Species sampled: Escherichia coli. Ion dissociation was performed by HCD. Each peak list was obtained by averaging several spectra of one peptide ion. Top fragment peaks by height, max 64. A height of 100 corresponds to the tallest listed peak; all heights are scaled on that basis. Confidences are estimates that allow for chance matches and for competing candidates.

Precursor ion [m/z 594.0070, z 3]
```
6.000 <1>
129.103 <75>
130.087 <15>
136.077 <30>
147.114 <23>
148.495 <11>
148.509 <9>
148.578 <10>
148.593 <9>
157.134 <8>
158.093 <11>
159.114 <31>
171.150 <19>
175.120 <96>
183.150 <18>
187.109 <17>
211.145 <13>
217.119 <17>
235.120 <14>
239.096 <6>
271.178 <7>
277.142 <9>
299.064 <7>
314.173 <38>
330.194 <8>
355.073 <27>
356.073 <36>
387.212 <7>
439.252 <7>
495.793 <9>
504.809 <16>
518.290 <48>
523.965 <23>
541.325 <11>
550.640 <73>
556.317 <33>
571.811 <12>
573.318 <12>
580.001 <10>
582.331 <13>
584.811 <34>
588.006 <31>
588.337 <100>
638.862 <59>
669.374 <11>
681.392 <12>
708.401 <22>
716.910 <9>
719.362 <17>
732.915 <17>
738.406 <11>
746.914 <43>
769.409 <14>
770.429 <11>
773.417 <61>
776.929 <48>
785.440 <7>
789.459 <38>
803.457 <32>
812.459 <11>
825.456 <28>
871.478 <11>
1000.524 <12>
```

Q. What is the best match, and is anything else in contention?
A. {"LPHRPHLRPAWMIR": "99%"}

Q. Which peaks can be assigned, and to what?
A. y1-NH3 at 158.09, y1 at 175.12, a2 at 183.15, b2 at 211.15, internal PH at 235.12, y2-NH3 at 271.18, b3-H2O at 330.19, y6^2 at 387.21, b8-NH3^2 at 495.79, y12^3 at 523.97, y13^3 at 556.32, precursor-H2O^3 at 588.01, y10^2 at 638.86, b11^2 at 681.39, y11-NH3^2 at 708.40, y11^2 at 716.91, b12^2 at 746.91, y6 at 773.42, y12-NH3^2 at 776.93, y12^2 at 785.44, b13^2 at 803.46, y13-NH3^2 at 825.46